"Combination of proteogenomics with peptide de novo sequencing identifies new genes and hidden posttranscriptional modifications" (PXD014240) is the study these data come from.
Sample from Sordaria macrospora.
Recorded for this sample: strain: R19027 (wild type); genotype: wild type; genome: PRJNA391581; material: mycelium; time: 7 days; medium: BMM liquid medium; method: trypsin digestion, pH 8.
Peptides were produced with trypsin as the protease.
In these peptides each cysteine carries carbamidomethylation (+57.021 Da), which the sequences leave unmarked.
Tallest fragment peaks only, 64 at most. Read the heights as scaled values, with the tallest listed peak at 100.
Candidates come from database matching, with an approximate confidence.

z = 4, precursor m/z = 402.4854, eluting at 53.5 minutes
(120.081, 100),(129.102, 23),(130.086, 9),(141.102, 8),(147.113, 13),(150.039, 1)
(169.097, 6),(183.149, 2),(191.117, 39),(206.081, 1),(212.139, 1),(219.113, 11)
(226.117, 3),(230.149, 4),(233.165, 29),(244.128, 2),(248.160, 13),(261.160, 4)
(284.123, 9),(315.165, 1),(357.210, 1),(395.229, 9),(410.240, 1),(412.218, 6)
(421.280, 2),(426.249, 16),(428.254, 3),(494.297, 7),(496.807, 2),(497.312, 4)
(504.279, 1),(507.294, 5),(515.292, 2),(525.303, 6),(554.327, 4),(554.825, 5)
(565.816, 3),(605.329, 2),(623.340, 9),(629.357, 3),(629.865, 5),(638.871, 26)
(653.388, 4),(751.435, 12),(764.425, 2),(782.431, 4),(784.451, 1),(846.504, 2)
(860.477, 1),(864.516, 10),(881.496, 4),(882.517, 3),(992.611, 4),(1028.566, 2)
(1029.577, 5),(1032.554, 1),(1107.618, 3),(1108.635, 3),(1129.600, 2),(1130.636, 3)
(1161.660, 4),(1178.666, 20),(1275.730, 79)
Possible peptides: {"AFLPADKLKEVFTK": 0.99}
PTMs: none
Chemical formula: C77H123N17O20
Monoisotopic mass: 1605.9130 Da
Explained intensity: 80%
Bonds covered: 12 of 13
Protein: Rhodanese domain-containing protein (SMACR_07393, A0A8S8ZGU9)
Position in protein: 258-271
Protein's organism: Sordaria macrospora
Residues whose order the peaks leave open: A1-F2
Annotated peaks: 120.081 = imm F | 1275.730 = y11 | 191.117 = a2 | 233.165 = internal-FL-CO | 129.102 = y1-H2O | 1178.666 = y10 | 248.160 = y2 | 147.113 = y1 | 751.435 = y6 | 219.113 = b2 | 864.516 = y7 | 623.340 = y5 | 284.123 = internal-PAD | 130.086 = y1-NH3 | 395.229 = y3 | 141.102 = internal-PA-CO | 494.297 = y4 | 412.218 = internal-PADK | 525.303 = internal-PADKL | 169.097 = internal-PA | 554.825 = y9²⁺+i | 1161.660 = y10-NH3 | 230.149 = y2-H2O | 992.611 = y8 | 554.327 = y9²⁺ | 261.160 = internal-FL | 629.357 = y11-H2O²⁺ | 496.807 = y8²⁺ | 244.128 = internal-DK | 605.329 = y5-H2O | 846.504 = y7-H2O | 357.210 = internal-DKL | 315.165 = internal-ADK | 504.279 = internal-KEVF